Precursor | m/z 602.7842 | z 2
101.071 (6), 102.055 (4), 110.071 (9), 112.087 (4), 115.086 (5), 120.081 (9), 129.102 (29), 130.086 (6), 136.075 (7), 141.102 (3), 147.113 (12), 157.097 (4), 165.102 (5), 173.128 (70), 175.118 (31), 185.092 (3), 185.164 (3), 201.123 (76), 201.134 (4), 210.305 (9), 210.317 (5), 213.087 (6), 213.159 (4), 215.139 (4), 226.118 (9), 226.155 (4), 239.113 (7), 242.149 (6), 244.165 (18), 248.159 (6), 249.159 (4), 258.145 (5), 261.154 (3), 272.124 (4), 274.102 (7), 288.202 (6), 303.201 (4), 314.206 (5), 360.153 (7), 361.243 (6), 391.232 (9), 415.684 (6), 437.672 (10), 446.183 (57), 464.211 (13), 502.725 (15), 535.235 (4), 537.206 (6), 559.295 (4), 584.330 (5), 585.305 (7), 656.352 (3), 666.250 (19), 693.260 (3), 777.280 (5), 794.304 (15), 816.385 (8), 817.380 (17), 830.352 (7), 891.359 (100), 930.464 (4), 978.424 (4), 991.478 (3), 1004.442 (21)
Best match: TVLPQEC[+57.0215]SDR
Match confidence: confident, 99%
Modifications: carbamidomethylation on C7
Formula: C48H81N15O19S
Theoretical neutral mass: 1203.5554 Da
Matched intensity: 61%
Cleavages seen: 6 of 9
From protein: Syntaxin-binding protein 5-like isoform X1 (LOC116307650, A0A6P8J1K5)
Observed mass: 1203.554 Da
Stretches of unproven order: T1-V2, C7-D9
Annotated peaks:
101.071 6 immonium Q
102.055 4 immonium E
110.071 9 none
112.087 4 immonium R-NH3
115.086 5 none
120.081 9 none
129.102 29 none
130.086 6 none
136.075 7 none
141.102 3 none
147.113 12 none
157.097 4 none
165.102 5 none
173.128 70 a2
175.118 31 y1
185.092 3 none
185.164 3 internal VL-CO
201.123 76 b2
201.134 4 none
210.305 9 none
210.317 5 none
213.087 6 none
213.159 4 internal VL
215.139 4 none
226.118 9 internal PQ
226.155 4 none
239.113 7 none
242.149 6 none
244.165 18 none
248.159 6 none
249.159 4 none
258.145 5 none
261.154 3 none
272.124 4 none
274.102 7 none
288.202 6 none
303.201 4 none
314.206 5 b3
360.153 7 y3-NH3
361.243 6 none
391.232 9 none
415.684 6 none
437.672 10 y7-NH3 2+
446.183 57 y7 2+
464.211 13 none
502.725 15 y8 2+
535.235 4 none
537.206 6 y4
559.295 4 none
584.330 5 none
585.305 7 none
656.352 3 none
666.250 19 y5
693.260 3 none
777.280 5 y6-NH3
794.304 15 y6
816.385 8 none
817.380 17 none
830.352 7 none
891.359 100 y7
930.464 4 none
978.424 4 none
991.478 3 none
1004.442 21 y8

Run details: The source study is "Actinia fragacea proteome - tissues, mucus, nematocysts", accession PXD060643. Sample from Actinia fragacea. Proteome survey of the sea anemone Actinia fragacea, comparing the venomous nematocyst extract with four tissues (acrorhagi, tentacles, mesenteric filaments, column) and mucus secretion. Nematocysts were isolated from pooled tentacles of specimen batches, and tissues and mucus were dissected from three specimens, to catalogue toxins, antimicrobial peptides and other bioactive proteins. Recorded for this sample: material: nematocysts; extract: SDT buffer protein extract, trypsin digest. Digestion of the proteins employed trypsin. Instrument of acquisition: Q Exactive HF.